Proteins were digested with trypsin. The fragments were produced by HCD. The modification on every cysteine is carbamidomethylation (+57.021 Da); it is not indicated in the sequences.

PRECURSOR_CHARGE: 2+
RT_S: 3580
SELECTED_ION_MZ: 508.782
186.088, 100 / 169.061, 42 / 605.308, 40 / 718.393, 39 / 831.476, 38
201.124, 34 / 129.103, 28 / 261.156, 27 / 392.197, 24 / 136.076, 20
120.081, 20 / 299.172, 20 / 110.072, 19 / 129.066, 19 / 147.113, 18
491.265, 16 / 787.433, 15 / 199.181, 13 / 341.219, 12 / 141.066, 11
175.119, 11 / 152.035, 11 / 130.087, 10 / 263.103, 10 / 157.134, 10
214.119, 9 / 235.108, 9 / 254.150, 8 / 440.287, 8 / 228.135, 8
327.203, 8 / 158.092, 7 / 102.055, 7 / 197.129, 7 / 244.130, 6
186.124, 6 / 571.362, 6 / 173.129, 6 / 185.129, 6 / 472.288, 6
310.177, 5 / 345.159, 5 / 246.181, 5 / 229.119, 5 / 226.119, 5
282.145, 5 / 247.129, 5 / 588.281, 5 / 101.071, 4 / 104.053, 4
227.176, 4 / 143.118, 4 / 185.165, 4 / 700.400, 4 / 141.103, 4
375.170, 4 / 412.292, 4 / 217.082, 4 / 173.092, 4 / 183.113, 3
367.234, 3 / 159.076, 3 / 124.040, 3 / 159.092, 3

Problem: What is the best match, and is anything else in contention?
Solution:
1. GQLINVMNK: confident, 99%

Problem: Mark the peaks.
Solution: 101.071 immonium Q, 104.053 immonium M, 129.103 y1-18, 130.087 y1-17, 147.113 y1, 158.092 a2, 169.061 b2-17, 186.088 b2, 186.124 int NV-28, 199.181 int LI-28, 214.119 int NV, 227.176 int LI, 228.135 int IN, 244.130 y2-17, 261.156 y2, 282.145 b3-17, 299.172 b3, 327.203 int INV, 341.219 int LIN, 345.159 int NVM, 375.170 y3-17, 392.197 y3, 440.287 int LINV, 491.265 y4, 588.281 y5-17, 605.308 y5, 718.393 y6, 831.476 y7

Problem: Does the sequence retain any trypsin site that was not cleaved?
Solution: Missed cleavages: none.